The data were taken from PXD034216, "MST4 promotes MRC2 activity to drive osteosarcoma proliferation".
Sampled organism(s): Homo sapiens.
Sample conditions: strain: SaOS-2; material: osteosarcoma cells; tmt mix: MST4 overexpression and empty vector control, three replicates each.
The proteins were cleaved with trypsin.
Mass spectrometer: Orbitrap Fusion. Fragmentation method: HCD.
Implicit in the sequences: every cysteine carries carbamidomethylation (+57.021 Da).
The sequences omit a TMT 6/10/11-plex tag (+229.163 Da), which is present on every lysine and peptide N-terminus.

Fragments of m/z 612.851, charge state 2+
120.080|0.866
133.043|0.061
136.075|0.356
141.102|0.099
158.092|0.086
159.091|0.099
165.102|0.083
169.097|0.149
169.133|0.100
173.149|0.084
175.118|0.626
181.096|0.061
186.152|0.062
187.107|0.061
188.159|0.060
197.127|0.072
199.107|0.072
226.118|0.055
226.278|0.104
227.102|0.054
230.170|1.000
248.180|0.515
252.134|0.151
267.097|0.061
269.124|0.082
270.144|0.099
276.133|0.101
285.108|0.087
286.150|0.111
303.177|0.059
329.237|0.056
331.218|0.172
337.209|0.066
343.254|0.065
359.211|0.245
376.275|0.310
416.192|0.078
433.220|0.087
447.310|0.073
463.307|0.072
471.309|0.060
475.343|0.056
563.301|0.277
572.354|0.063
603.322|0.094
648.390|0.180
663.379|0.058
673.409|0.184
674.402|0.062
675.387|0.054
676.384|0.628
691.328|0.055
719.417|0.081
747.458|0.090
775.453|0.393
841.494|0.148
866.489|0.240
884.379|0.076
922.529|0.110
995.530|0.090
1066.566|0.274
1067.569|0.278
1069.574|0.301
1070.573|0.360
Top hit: EFGLVFQR
Probability: 0.99
Modified residues: only the fixed ones
Chemical formula: C55[13C]4H90N13[15N]O14
From protein: General transcription factor IIH subunit 4 (GTF2H4, Q92759)
Position in protein: 267-274
Taxon: Homo sapiens
Measured neutral mass: 1223.687 Da
Order taken from the database: none
Peak identities:
230.170 cleaved tag
120.080 immonium F
676.384 b4
175.118 y1
775.453 b5
563.301 b3
359.211 b1
866.489 y7
648.390 a4
331.218 a1
286.150 y2-NH3
922.529 b6
747.458 a5
433.220 y3-NH3
158.092 y1-NH3
719.417 y6
303.177 y2